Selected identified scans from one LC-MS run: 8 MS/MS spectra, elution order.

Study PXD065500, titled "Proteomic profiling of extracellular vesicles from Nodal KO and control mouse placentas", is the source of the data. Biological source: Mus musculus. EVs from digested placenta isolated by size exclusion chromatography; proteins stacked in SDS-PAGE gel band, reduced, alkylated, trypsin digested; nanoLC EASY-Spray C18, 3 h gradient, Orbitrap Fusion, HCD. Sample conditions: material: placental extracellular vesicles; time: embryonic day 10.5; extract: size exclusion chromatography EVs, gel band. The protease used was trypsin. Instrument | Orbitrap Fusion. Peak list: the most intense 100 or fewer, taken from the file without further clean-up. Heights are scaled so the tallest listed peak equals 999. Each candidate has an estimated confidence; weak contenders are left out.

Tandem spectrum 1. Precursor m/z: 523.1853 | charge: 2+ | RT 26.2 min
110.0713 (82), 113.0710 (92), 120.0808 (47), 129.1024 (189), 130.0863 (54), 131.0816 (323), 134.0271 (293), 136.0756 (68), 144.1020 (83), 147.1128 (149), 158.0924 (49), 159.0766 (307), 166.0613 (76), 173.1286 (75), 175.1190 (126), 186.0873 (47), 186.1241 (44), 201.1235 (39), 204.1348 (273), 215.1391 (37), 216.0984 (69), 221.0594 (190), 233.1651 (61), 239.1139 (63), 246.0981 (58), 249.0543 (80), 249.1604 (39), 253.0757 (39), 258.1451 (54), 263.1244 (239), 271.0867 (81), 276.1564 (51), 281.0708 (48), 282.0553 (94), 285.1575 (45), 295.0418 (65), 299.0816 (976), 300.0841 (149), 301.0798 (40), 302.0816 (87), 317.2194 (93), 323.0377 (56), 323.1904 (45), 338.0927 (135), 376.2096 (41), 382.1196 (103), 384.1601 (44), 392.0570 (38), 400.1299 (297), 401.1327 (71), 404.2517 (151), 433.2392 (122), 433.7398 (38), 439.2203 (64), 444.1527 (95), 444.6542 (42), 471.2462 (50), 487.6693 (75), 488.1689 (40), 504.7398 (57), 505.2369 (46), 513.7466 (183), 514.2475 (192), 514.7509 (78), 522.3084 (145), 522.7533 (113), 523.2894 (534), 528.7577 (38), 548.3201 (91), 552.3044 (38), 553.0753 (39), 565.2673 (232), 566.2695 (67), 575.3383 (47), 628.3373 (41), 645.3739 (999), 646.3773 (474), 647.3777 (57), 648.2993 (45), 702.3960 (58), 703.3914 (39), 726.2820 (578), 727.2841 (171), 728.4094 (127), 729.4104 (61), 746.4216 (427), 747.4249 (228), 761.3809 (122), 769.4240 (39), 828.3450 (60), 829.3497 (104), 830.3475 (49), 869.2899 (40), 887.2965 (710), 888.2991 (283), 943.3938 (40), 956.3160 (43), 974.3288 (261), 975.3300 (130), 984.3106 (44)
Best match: ASC[+58.0055]C[+58.0055]C[+58.0055]SLGK
Match confidence: 0.90
Interpreted peaks: y7 887.30, y6 726.28, a2 131.08, b2 159.08, y7 isotope 888.30, y2 204.13, y8 974.33, y5 565.27, y1-H2O 129.10, y6 isotope 727.28, y4 404.25, y1 147.11, y8 isotope 975.33, y7²⁺ 444.15, y3 317.22, b3-H2O 302.08, y8²⁺ 487.67, y5 isotope 566.27, y1-NH3 130.09, SLG internal 258.15, y2-H2O 186.12, y8-H2O 956.32, y7²⁺ isotope 444.65, y7-H2O 869.29, y8²⁺ isotope 488.17

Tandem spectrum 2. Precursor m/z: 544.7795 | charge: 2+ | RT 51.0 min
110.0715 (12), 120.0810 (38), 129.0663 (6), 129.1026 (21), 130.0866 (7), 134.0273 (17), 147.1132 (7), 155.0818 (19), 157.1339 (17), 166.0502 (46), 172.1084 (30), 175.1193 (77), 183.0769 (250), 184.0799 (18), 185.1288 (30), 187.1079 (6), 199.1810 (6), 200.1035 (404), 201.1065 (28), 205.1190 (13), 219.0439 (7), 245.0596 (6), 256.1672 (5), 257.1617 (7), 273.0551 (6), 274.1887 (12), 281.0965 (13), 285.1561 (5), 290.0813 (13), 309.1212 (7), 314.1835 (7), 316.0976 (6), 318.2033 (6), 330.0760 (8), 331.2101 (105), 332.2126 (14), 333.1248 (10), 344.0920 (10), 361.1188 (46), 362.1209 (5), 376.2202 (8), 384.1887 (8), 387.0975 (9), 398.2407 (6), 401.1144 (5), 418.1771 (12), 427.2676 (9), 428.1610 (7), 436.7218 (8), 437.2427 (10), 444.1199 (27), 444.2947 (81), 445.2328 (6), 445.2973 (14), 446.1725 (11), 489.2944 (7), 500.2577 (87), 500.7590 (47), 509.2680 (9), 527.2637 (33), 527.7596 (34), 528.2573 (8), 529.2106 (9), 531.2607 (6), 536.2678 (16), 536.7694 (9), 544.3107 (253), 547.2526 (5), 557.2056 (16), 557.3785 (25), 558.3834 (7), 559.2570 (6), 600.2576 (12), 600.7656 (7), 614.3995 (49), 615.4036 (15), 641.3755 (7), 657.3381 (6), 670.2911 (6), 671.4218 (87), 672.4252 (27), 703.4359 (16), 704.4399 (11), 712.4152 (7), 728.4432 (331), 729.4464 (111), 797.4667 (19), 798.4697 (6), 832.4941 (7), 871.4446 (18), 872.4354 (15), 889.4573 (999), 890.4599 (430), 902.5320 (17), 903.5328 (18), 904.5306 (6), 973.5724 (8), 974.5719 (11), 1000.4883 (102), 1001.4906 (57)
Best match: AQC[+58.0055]GGGLLGVR
Match confidence: 0.90
Interpreted peaks: y9 889.46, y9 isotope 890.46, b2 200.10, y8 728.44, b2-NH3 183.08, y8 isotope 729.45, y3 331.21, y10-NH3 1000.49, y7 671.42, y4 444.29, y1 175.12, y10-NH3 isotope 1001.49, y6 614.40, b3 361.12, a2 172.11, b2 isotope 201.11, y7 isotope 672.43, y5 557.38, b2-NH3 isotope 184.08, precursor-NH3²⁺ 536.27, y6 isotope 615.40, y9-NH3 872.44, y3 isotope 332.21, y4 isotope 445.30, QC[+58.0055] internal 290.08, y2 274.19, b3-NH3 344.09, a3 333.12, y4-NH3 427.27, precursor-NH3²⁺ isotope 536.77, y9-NH3²⁺ 436.72, y5 isotope 558.38, y2-NH3 257.16, y3-NH3 314.18, C[+58.0055]G internal 219.04, y9²⁺ 445.23, GGGL internal 285.16, b4-NH3 401.11, b3 isotope 362.12

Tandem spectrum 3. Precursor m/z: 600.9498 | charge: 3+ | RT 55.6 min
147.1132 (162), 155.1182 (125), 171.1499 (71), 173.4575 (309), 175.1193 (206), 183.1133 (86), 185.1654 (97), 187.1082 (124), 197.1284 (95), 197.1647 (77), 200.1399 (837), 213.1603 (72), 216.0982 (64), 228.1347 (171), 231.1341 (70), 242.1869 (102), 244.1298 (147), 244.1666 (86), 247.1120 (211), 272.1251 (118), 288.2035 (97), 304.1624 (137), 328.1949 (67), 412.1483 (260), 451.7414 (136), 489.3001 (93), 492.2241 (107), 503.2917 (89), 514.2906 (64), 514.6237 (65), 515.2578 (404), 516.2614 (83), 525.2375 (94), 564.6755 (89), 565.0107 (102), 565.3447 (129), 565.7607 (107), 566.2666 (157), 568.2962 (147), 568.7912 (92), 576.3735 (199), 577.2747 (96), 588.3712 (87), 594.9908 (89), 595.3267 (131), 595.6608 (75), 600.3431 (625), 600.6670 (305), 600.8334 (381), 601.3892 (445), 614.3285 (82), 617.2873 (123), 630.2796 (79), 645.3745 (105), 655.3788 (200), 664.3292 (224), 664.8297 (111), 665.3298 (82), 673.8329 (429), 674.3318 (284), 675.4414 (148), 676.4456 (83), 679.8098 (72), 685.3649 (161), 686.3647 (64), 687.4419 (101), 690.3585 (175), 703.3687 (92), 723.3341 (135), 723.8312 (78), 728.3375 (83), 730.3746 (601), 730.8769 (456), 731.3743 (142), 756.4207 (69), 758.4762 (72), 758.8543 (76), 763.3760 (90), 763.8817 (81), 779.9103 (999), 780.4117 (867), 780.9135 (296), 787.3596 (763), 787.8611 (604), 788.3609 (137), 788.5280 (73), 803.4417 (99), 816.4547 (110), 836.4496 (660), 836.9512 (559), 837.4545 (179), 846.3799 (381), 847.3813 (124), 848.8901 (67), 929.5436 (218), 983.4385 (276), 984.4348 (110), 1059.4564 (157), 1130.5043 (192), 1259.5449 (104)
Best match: NIGASVEFHC[+58.0055]AVPNER
Match confidence: 0.90
Interpreted peaks: a2 200.14, y14²⁺ 787.36, y14²⁺ isotope 787.86, y4 515.26, y7 846.38, y8 983.44, y1 175.12, y9 1130.50, b2 228.13, y6 685.36, y2 304.16, y14²⁺ 2nd isotope 788.36, y12²⁺ 723.33, y7 isotope 847.38, y8 isotope 984.43, y8²⁺ 492.22, y9²⁺ 565.76, y10 1259.54, y14³⁺ 525.24, y4 isotope 516.26, y5 614.33, y10²⁺ 630.28, y12²⁺ isotope 723.83, y13²⁺ 758.85, y11²⁺ 679.81, y6 isotope 686.36, GAS internal 216.10

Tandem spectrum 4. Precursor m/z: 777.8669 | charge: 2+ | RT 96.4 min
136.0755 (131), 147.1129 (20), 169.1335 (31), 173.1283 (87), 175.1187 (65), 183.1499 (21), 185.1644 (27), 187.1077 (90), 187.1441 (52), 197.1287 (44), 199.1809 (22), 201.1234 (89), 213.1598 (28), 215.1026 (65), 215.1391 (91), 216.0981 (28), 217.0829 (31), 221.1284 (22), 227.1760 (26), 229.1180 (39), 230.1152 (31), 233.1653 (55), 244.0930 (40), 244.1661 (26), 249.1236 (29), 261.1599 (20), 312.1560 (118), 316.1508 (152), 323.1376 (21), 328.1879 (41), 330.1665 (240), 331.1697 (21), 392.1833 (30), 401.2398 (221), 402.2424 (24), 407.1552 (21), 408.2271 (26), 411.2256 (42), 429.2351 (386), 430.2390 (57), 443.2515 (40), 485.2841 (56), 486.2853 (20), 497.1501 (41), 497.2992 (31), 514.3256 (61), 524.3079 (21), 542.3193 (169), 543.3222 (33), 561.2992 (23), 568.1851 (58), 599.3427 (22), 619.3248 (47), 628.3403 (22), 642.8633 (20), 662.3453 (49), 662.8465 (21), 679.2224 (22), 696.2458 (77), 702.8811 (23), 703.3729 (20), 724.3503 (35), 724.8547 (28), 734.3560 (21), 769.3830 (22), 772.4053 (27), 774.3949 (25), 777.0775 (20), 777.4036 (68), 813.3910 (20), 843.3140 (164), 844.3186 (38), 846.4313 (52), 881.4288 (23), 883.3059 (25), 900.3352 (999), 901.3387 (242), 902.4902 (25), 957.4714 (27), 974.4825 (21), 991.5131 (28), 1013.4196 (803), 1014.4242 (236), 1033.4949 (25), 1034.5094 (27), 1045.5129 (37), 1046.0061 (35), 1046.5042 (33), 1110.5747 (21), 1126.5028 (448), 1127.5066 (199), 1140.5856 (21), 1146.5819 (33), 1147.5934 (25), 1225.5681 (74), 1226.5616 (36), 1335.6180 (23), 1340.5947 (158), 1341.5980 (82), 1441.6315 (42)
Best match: ITDVIIGFQAC[+58.0055]C[+58.0055]R
Match confidence: 0.90
Interpreted peaks: y7 900.34, y8 1013.42, y9 1126.50, b4 429.24, y7 isotope 901.34, b3 330.17, y8 isotope 1014.42, a4 401.24, y9 isotope 1127.51, b5 542.32, y6 843.31, y11 1340.59, TDV internal 316.15, b3-H2O 312.16, b2 215.14, DV-CO internal 187.11, y11 isotope 1341.60, y5 696.25, y10 1225.57, y1 175.12, DV internal 215.10, a5 514.33, y4 568.19, b4 isotope 430.24, a2 187.14, b2-H2O 197.13, b4-H2O 411.23, DVI internal 328.19, y3 497.15, y6 isotope 844.32, y10 isotope 1226.56, b5 isotope 543.32, TD internal 217.08, VI internal 213.16, VI-CO internal 185.16, II internal 227.18, y7-NH3 883.31, a4 isotope 402.24, y5-NH3 679.22, II-CO internal 199.18, b5-H2O 524.31, b3 isotope 331.17

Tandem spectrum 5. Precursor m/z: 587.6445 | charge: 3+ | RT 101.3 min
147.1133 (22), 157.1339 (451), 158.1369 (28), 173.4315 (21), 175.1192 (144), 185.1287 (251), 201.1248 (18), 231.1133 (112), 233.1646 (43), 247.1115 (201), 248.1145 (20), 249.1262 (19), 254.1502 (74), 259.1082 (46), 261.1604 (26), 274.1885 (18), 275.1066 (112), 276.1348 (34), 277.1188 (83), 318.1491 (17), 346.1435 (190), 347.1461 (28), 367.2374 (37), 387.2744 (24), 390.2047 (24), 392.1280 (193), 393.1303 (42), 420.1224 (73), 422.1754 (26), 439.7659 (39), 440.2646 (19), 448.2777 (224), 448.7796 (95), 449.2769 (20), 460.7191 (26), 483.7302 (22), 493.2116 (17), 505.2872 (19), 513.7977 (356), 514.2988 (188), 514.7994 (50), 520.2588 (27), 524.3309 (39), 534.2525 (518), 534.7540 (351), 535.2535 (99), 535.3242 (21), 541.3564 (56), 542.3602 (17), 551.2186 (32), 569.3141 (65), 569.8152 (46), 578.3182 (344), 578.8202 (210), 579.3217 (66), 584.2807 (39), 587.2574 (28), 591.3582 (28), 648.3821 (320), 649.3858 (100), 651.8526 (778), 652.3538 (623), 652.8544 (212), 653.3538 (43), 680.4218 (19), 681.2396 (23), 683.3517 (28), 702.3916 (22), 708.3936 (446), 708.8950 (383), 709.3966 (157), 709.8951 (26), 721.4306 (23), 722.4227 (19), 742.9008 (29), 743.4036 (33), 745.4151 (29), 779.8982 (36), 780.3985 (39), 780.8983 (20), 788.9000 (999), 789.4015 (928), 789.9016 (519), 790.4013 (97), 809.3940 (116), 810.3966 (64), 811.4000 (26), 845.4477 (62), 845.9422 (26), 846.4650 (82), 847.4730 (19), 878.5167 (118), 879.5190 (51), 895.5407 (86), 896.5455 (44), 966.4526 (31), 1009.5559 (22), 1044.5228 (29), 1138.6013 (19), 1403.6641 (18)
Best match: ALC[+58.0055]LFEMPTGVPLRR
Match confidence: 0.90
Interpreted peaks: y13²⁺ 788.90, y13²⁺ isotope 789.40, y11²⁺ 651.85, y11²⁺ isotope 652.35, y13²⁺ 2nd isotope 789.90, a2 157.13, y12²⁺ 708.39, y12²⁺ isotope 708.90, y9²⁺ 513.80, y10²⁺ 578.32, b2 185.13, y8²⁺ 448.28, y11²⁺ 2nd isotope 652.85, y10²⁺ isotope 578.82, LC[+58.0055]-CO internal 247.11, b3 346.14, y9²⁺ isotope 514.30, y12²⁺ 2nd isotope 709.40, y1 175.12, y8-NH3 878.52, LC[+58.0055] internal 275.11, LC[+58.0055]LF internal 535.25, y13²⁺ 3rd isotope 790.40, y8²⁺ isotope 448.78, y8 895.54, FE internal 277.12, GVP internal 254.15, y10²⁺ 2nd isotope 579.32, y10-H2O²⁺ 569.31, y14²⁺ 845.45, y4 541.36, y8-NH3 isotope 879.52, y9²⁺ 2nd isotope 514.80, FE-H2O internal 259.11, y10-H2O²⁺ isotope 569.82, y8 isotope 896.55, y11²⁺ 3rd isotope 653.35, LF-CO internal 233.16, y4-NH3 524.33, y8-NH3²⁺ 439.77, y13-H2O²⁺ isotope 780.40, GVPL internal 367.24, y13-H2O²⁺ 779.90, C[+58.0055]LFE internal 551.22, a2 isotope 158.14, b3 isotope 347.15, C[+58.0055]LF internal 422.18, y12²⁺ 3rd isotope 709.90, y14²⁺ isotope 845.94, LF internal 261.16, LFE internal 390.20, y9-NH3 1009.56, y8²⁺ 2nd isotope 449.28, LC[+58.0055]-CO internal isotope 248.11, y13-H2O²⁺ 2nd isotope 780.90, FE-CO internal 249.13, y9-NH3²⁺ 505.29, y10-NH3 1138.60, y6-NH3 680.42, y8-NH3²⁺ isotope 440.26, a3 318.15, y4 isotope 542.36

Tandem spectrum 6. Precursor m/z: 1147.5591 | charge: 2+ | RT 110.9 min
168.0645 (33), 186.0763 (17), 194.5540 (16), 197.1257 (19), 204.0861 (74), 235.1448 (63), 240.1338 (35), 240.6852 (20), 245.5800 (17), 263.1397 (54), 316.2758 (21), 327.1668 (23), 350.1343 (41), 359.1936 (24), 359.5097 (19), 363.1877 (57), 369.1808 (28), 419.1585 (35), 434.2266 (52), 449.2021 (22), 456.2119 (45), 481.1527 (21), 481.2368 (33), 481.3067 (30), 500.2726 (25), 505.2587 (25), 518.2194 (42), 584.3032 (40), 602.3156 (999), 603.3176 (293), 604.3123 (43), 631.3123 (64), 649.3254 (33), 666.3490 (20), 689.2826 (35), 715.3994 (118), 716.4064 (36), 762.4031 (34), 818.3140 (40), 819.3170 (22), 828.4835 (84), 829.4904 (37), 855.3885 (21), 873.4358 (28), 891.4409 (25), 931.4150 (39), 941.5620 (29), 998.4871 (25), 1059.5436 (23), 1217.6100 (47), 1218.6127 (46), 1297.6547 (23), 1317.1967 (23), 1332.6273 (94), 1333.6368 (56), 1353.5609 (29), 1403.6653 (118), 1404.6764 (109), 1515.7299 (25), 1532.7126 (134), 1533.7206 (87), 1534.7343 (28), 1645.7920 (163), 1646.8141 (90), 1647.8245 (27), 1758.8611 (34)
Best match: VYEGSILEADC[+58.0055]DILIPAASEK
Match confidence: 0.90
Interpreted peaks: y6 602.32, y6 isotope 603.32, y15 1645.79, y14 1532.71, y13 1403.67, y7 715.40, y13 isotope 1404.68, y12 1332.63, y15 isotope 1646.81, y14 isotope 1533.72, y8 828.48, b6-H2O 631.31, a2 235.14, y3 363.19, y12 isotope 1333.64, b2 263.14, y4 434.23, y11 1217.61, y11 isotope 1218.61, PAASE internal 456.21, y6 2nd isotope 604.31, b5-H2O 518.22, YEG internal 350.13, y6-H2O 584.30, y8 isotope 829.49, y7 isotope 716.41, PAA internal 240.13, b7 762.40, y16 1758.86, b6 649.33, y9 941.56, b12 1353.56, b8-H2O 873.44, y14 2nd isotope 1534.73, y15 2nd isotope 1647.82, b8 891.44, y5 505.26, PAAS internal 327.17, b4 449.20

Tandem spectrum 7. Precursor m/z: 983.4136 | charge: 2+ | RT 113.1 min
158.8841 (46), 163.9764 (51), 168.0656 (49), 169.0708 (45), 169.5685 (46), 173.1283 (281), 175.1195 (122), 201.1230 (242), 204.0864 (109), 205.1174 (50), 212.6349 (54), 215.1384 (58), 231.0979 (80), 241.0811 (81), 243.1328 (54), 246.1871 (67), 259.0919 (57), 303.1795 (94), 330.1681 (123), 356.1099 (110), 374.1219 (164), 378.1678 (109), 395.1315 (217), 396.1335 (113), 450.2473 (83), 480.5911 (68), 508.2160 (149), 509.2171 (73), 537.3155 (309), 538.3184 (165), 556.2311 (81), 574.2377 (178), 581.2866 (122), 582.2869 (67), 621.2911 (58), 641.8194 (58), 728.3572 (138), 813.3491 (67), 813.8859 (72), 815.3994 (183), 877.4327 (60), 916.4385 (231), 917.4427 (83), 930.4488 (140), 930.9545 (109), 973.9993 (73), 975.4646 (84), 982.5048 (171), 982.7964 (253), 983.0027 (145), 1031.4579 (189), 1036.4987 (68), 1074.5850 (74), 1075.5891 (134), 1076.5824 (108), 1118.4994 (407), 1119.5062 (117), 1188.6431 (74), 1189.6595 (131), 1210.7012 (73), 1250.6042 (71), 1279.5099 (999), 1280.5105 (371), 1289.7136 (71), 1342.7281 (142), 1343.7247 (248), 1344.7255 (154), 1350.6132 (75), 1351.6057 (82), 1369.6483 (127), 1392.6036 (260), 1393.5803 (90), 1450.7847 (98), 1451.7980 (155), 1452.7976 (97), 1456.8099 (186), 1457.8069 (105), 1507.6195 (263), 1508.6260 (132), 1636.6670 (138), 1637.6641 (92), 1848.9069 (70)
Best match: SLEEDIC[+58.0055]SDTSFMFQR
Match confidence: 0.90
Interpreted peaks: y10 1279.51, y9 1118.50, y10 isotope 1280.51, a2 173.13, y12 1507.62, y11 1392.60, b2 201.12, y7 916.44, y8 1031.46, y6 815.40, b5 574.24, EED internal 374.12, y5 728.36, y13 1636.67, y12 isotope 1508.63, b3 330.17, y4 581.29, y1 175.12, y9 isotope 1119.51, EED-H2O internal 356.11, y2 303.18, y13 isotope 1637.66, y7 isotope 917.44, y3 450.25, b5-H2O 556.23, EE-H2O internal 241.08, EE-CO internal 231.10, y4 isotope 582.29, LE-CO internal 215.14, EE internal 259.09, LE internal 243.13

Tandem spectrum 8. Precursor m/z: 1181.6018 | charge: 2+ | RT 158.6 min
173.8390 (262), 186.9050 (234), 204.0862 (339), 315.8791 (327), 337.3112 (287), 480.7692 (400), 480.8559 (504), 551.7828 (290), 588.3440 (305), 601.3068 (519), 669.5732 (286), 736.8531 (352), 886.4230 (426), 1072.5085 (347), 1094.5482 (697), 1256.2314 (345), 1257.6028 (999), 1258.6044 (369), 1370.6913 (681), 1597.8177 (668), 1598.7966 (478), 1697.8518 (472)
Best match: FSGNFLVNLLGQWADVSGGGPAR
Match confidence: 0.90
Bonds covered: 6 of 22; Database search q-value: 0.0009
Interpreted peaks: y13 1257.60, y14 1370.69, y16 1597.82, y7 601.31, y16 isotope 1598.80, y10 886.42, y13 isotope 1258.60, y11 1072.51